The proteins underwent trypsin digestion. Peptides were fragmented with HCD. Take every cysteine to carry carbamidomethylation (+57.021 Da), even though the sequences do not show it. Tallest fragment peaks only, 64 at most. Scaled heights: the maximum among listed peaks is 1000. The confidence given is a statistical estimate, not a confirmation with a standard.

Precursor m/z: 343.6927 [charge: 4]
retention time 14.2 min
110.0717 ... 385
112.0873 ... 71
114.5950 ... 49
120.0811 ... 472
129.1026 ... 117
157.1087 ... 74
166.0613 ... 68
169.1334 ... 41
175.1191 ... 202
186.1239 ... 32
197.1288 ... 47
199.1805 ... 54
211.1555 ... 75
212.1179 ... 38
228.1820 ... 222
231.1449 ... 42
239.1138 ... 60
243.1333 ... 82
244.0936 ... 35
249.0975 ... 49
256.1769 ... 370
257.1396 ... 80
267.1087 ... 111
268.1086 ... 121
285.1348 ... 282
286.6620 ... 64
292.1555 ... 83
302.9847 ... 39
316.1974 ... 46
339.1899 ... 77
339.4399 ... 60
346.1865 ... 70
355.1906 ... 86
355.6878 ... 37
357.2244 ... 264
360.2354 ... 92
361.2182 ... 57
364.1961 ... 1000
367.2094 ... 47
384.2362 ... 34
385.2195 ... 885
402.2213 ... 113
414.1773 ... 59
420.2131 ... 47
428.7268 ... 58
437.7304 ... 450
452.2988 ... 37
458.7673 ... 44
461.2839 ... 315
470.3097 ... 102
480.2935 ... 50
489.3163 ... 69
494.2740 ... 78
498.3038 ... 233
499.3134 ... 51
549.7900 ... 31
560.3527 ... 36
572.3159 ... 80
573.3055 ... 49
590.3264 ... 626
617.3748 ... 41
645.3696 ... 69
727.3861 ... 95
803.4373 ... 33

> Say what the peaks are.
y1 +R 175.12
y3 +GK 360.24
y4 +T 461.28
y4++ 231.14
y5 +E 590.33
y6 +H 727.39
y6++ 364.20
y6+++ 243.13
y7++ +F 437.73
y7+++ 292.16
y8++ +I 494.27
b2 +RV 256.18
b3 +E 385.22
b4 +I 498.30
b5 +F 645.37
y1-H2O 157.11
y5-H2O 572.32
y5-H2O++ 286.66
y6-H2O++ 355.19
y7-H2O++ 428.73
y9-H2O++ 549.79
b2-NH3++ 120.08
b3-H2O 367.21
b4-H2O 480.29
a2 228.18
a3 357.22
a4 470.31
a5 617.37
precursor-H2O++++ 339.19
precursor-NH3++++ 339.44
GK internal 186.12
HE-CO internal 239.11
HE-H2O internal 249.10
FH-CO internal 257.14
HE internal 267.11
FH internal 285.13
FHE internal 414.18
H immonium 110.07
R-NH3 immonium 112.09

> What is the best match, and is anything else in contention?
RVEIFHETGKR (prob. 99%)

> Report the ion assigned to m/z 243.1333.
For m/z 243.1333, the assignment is y6+++: the last 6 residues (HETGKR), charge 3+.

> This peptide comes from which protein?
WD repeat-containing protein 76 (WDR76, Q9H967), residues 573 to 583.

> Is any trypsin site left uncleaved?
2 left uncut: after R1 and K10.